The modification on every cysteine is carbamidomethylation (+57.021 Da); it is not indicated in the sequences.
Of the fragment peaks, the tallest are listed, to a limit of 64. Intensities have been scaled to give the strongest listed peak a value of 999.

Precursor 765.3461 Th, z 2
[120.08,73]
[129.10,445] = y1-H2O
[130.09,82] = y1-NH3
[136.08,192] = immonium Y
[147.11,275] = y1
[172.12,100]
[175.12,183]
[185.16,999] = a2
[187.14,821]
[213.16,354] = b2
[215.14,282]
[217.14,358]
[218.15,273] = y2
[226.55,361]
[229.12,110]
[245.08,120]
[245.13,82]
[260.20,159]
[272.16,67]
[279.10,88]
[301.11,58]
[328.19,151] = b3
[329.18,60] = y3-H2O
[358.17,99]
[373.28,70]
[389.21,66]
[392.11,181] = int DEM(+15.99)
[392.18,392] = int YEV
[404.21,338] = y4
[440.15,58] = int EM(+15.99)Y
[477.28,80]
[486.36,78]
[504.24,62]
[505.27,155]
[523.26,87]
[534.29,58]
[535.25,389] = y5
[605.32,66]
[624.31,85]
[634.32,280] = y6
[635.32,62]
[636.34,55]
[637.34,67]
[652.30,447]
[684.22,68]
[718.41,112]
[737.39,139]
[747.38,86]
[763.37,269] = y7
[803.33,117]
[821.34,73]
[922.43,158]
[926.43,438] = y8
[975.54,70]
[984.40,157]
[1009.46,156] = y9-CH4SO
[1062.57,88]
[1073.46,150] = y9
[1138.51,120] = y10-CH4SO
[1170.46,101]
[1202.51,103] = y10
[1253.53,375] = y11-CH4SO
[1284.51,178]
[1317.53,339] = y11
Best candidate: VLDEM(+15.99)YEVMGEAK
ID confidence: high
Also possible: none in contention
Monoisotopic mass: 1528.6789 Da
Share of listed intensity explained: 53%
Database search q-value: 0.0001
From protein: Methenyl tetrahydrofolate cyclohydrolase (Ferpe_1443, H9UDC1)
Protein positions: 180-192
Measured neutral mass: 1528.678 Da

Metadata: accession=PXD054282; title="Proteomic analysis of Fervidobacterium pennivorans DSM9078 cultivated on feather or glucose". The biological source of the sample is Fervidobacterium pennivorans DSM 9078. Sample conditions: strain: DSM 9078; genome: CP003260. The enzyme used for digestion was trypsin. Data acquired on Orbitrap Exploris 480.